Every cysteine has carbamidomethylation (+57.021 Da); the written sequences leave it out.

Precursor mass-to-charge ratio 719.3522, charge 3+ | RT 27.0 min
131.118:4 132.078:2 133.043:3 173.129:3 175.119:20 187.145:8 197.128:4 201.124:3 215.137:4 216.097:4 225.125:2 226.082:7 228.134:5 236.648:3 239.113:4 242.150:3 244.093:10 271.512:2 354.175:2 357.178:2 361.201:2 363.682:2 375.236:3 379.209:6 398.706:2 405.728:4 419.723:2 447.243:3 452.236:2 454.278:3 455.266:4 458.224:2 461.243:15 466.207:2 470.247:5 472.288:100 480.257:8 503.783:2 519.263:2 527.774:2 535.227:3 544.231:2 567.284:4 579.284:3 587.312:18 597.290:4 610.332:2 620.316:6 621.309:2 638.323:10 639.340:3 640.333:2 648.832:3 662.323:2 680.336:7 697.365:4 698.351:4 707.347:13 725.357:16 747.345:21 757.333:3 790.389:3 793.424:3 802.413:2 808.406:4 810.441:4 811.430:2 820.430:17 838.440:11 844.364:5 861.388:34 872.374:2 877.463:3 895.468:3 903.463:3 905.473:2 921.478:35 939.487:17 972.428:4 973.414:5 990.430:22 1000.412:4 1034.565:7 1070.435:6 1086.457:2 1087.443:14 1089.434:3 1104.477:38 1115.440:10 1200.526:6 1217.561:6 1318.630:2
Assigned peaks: 175.119 y1 +R, 375.236 y3 +TV, 472.288 y4 +P, 236.648 y4++, 587.312 y5 +D, 747.345 y6 +C, 861.388 y7 +N, 990.430 y8 +E, 1104.477 y9 +N, 1217.561 y10 +L, 242.150 b2 +LQ, 379.209 b3 +H, 480.257 b4 +T, 567.284 b5 +S, 638.323 b6 +A, 725.357 b7 +S, 838.440 b8 +L, 419.723 b8++, 939.487 b9 +T, 470.247 b9++, 454.278 y4-H2O, 455.266 y4-NH3, 228.134 y4-NH3++, 844.364 y7-NH3, 972.428 y8-H2O, 973.414 y8-NH3, 1086.457 y9-H2O, 1087.443 y9-NH3, 544.231 y9-NH3++, 1200.526 y10-NH3, 225.125 b2-NH3, 361.201 b3-H2O, 620.316 b6-H2O, 621.309 b6-NH3, 707.347 b7-H2O, 354.175 b7-H2O++, 820.430 b8-H2O, 921.478 b9-H2O, 461.243 b9-H2O++, 1034.565 b10-H2O, 610.332 a6, 697.365 a7, 173.129 int. SL-CO, 187.145 int. LT-CO, 197.128 int. LT-H2O, 201.124 int. SL, 215.137 int. LT, 216.097 int. NE-CO, 226.082 int. NE-H2O, 239.113 int. HT, 244.093 int. NE, 357.178 int. LNE, 458.224 int. TLNE, 133.043 immonium C(cam)
Ranking:
#1 LQHTSASLTLNENCDPTVR: 0.99
Mods: only the fixed ones | Molecular formula: C88H146N28O33S | Precursor mass error: +0.9 ppm | Explained intensity: 83% | Cleavages seen: 16 of 18 | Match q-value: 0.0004 | Protein: UPF0047 protein YjbQ (yjbQ, P0AF49) | Protein positions: 42-60

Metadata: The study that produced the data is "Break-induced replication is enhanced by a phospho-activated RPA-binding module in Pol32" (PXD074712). Species in the dataset: Escherichia coli and Saccharomyces cerevisiae. The sample: material: recombinant Trx-Pol32 RBM (aa 248-264) fusion protein expressed in E. coli; treatment: in vitro kinase reaction with TAP-tagged Cdc5. Digested with trypsin. Data were collected with HCD fragmentation on Orbitrap Exploris 480.